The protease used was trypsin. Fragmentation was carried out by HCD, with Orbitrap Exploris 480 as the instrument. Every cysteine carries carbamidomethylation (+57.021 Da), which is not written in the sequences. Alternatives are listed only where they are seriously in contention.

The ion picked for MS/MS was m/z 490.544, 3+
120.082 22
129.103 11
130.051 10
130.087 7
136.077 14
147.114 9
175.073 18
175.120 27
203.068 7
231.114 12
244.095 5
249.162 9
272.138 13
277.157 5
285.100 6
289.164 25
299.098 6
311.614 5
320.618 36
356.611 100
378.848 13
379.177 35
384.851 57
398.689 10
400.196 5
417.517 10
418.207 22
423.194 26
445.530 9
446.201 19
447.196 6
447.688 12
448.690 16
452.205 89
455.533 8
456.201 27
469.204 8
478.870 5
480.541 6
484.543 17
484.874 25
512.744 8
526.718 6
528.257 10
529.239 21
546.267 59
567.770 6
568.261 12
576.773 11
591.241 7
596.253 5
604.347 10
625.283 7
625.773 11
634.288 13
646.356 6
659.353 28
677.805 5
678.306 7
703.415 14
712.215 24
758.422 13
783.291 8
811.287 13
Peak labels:
  175.120 y1
  289.164 y2
  418.207 y3
  546.267 y4
  659.353 y5
  758.422 y6
  456.201 y7²⁺
  512.744 y8²⁺
  576.773 y9²⁺
  384.851 y9³⁺
  634.288 y10²⁺
  423.194 y10³⁺
  677.805 y11²⁺
  452.205 y11³⁺
  203.068 b2
  712.215 b6
  811.287 b7
  272.138 y2-NH3
  400.196 y3-H2O
  528.257 y4-H2O
  529.239 y4-NH3
  447.196 y7-H2O²⁺
  447.688 y7-NH3²⁺
  567.770 y9-H2O²⁺
  568.261 y9-NH3²⁺
  625.283 y10-H2O²⁺
  625.773 y10-NH3²⁺
  175.073 a2
  783.291 a7
  484.543 p-H2O³⁺
  484.874 p-NH3³⁺
  244.095 int DQ
  678.306 y11²⁺+i
Proposed peptide: DSDQLDVIQENR and a calcium ion in place of two protons (+37.947 Da), position not fixed by the fragments
ID confidence: fairly high
Alternative assignments: none